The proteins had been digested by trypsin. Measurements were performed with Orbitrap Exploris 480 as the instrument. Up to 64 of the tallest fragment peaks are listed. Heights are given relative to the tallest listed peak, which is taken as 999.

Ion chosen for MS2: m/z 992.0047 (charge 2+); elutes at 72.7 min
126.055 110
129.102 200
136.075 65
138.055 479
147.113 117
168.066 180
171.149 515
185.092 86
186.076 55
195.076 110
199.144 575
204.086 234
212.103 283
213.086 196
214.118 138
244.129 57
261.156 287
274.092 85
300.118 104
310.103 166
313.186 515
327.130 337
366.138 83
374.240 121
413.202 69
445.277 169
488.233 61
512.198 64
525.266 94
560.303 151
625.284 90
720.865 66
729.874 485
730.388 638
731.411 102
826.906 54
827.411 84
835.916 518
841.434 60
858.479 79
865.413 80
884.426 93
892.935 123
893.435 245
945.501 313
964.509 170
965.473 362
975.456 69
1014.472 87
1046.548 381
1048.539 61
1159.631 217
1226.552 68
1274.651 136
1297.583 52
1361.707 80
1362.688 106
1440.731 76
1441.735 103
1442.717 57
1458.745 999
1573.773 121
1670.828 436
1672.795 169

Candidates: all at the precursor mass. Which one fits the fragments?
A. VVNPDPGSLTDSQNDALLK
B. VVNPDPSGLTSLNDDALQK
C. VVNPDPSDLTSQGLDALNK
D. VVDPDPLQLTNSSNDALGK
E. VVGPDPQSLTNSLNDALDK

C; VVNPDPSDLTSQGLDALNK. Compare the matched b and y ions: 11 for A, 12 for B, 18 for C, 3 for D and 3 for E.

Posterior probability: 99%
Explained peaks:
* 129.102 = y(1)-H2O
* 147.113 = y(1)
* 171.149 = a(2)
* 185.092 = int. PS
* 199.144 = b(2)
* 212.103 = int. NP
* 213.086 = int. PD
* 214.118 = int. VN
* 244.129 = y(2)-NH3
* 261.156 = y(2)
* 300.118 = int. DPS
* 313.186 = b(3)
* 327.130 = int. NPD
* 374.240 = y(3)
* 413.202 = int. PSDL
* 445.277 = y(4)
* 512.198 = int. PDPSD
* 525.266 = b(5)
* 560.303 = y(5)
* 625.284 = int. PDPSDL
* 720.865 = y(14)-H2O++
* 729.874 = y(14)++
* 826.906 = y(16)-H2O++
* 827.411 = y(16)-H2O++ isotope
* 835.916 = y(16)++
* 841.434 = y(8)-NH3
* 884.426 = y(17)-NH3++
* 892.935 = y(17)++
* 893.435 = y(17)++ isotope
* 945.501 = y(9)
* 1046.548 = y(10)
* 1159.631 = y(11)
* 1274.651 = y(12)
* 1440.731 = y(14)-H2O
* 1441.735 = y(14)-H2O isotope
* 1458.745 = y(14)
* 1573.773 = y(15)
* 1670.828 = y(16)